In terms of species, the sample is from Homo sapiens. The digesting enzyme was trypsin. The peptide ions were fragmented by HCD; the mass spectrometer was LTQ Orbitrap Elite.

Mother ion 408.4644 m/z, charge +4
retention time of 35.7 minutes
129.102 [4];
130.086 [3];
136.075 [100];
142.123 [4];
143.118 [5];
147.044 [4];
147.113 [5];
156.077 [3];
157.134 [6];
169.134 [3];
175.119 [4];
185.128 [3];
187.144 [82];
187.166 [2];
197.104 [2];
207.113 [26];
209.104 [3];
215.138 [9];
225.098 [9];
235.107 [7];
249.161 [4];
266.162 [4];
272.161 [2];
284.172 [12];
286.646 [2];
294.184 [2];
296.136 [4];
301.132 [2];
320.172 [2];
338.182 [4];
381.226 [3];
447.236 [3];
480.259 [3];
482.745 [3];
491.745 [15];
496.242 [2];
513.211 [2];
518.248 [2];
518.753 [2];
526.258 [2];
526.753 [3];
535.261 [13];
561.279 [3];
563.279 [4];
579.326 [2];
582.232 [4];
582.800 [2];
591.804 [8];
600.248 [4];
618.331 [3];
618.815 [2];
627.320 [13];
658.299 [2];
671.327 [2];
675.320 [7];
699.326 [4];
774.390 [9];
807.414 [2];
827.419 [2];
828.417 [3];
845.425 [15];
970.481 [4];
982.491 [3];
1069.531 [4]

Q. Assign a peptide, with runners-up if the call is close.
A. TLYALSHAVNNYHK
P(correct): 99%

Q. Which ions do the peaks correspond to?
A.
y1	147.113
y2	284.172
y3	447.236
y4	561.279
y5	675.320
y6	774.390
y7	845.425
y8	982.491
y8++	491.745
y9++	535.261
y10++	591.804
y11++	627.320
b2	215.138
y1-H2O	129.102
y1-NH3	130.086
y2-H2O	266.162
y5-NH3	658.299
y9-H2O++	526.258
y9-NH3++	526.753
y10-H2O++	582.800
y11-NH3++	618.815
a2	187.144
internal AL-CO	157.134
internal AL	185.128
internal SH-CO	197.104
internal YA-CO	207.113
internal HA	209.104
internal SH	225.098
internal YA	235.107
internal ALS	272.161
internal SHA	296.136
internal YH	301.132
internal LSH-H2O	320.172
internal LSH	338.182
imm(Y)	136.075